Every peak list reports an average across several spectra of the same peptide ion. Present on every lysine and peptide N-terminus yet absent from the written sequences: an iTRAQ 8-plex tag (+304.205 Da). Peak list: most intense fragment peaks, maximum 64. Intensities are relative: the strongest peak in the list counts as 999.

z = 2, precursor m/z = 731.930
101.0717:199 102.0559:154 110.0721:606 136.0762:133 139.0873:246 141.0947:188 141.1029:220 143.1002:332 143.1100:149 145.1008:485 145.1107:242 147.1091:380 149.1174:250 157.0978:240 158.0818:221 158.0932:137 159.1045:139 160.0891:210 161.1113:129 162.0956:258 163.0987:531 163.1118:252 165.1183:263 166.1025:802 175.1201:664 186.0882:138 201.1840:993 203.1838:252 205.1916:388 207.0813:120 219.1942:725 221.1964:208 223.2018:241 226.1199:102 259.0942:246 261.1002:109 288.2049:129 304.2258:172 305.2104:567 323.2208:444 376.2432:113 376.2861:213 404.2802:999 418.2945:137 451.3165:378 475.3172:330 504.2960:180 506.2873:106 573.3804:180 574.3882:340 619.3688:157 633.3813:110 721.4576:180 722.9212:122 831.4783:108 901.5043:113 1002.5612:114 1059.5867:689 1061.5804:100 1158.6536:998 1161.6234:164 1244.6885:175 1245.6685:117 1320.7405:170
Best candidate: VGTAQELATLR (99%)
Modifications: only the fixed ones
Molecular formula: C56[13C]7H111N18[15N]O20
Backbone bonds with an ion: 7 of 10
Species: Escherichia coli
Fragment ions: 101.0717 imm(Q), 102.0559 imm(E), 158.0932 y1-NH3+, 175.1201 y1+, 288.2049 y2+, 305.2104 tag ion, 376.2861 a1+, 404.2802 b1+, 573.3804 y5+, 633.3813 b4+, 722.9212 p-H2O++, 901.5043 y8+, 1002.5612 y9+, 1059.5867 y10+, 1158.6536 b9-NH3+

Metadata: The sample analysed here came from Escherichia coli. Frag. method: HCD.